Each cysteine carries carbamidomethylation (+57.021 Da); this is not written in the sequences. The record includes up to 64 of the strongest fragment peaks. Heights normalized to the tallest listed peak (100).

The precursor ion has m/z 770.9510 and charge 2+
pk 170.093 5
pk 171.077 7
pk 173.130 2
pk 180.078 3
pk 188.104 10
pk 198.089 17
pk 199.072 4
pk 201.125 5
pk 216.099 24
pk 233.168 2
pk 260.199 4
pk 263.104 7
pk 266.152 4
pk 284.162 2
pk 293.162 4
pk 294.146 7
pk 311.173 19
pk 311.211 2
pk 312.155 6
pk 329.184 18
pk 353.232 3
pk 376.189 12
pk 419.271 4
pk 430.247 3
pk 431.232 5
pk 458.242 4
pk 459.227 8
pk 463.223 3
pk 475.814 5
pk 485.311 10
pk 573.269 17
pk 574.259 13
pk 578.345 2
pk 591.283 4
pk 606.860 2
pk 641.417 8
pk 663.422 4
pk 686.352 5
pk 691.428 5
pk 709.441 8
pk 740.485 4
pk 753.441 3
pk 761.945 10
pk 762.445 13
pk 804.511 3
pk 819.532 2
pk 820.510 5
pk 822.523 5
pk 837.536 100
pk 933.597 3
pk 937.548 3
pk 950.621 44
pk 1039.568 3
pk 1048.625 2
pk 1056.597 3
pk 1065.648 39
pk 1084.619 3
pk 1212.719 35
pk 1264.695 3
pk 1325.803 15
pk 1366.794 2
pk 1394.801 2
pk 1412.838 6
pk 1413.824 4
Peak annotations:
int. SL-CO: 173.130
a2: 188.104
b2-H2O: 198.089
b2-NH3: 199.072
int. SL: 201.125
b2: 216.099
y2: 260.199
int. FD: 263.104
b3-H2O: 311.173
b3-NH3: 312.155
b3: 329.184
int. PVR: 353.232
int. LFD: 376.189
y8 2+: 419.271
b4-H2O: 458.242
b4-NH3: 459.227
int. SLFD: 463.223
y9 2+: 475.814
y5: 485.311
b5-H2O: 573.269
b5-NH3: 574.259
int. PVRPGA: 578.345
b5: 591.283
y11 2+: 606.860
y6: 641.417
b6-H2O: 686.352
y7: 740.485
precursor-H2O 2+: 761.945
precursor-NH3 2+: 762.445
y8-NH3: 820.510
y8: 837.536
y9-NH3: 933.597
y9: 950.621
b9-NH3: 1039.568
y10-NH3: 1048.625
b9: 1056.597
y10: 1065.648
y11: 1212.719
y12: 1325.803
a13: 1366.794
b13: 1394.801
y13: 1412.838
Peptide: QSLFDLPVRPGAIK
Confidence: near certain, 99%
Modifications: none
Formula: C71H117N19O19
Matched intensity: 85%
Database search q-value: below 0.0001

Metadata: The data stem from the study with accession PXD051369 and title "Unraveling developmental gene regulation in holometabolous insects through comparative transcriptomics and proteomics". The sample was taken from Bombyx mori. Experimental condition: material: whole animal; time: egg, freshly laid (white); stage: egg. The peptides result from digestion with trypsin. Fragment spectra were generated by HCD and measured on Orbitrap Exploris 480.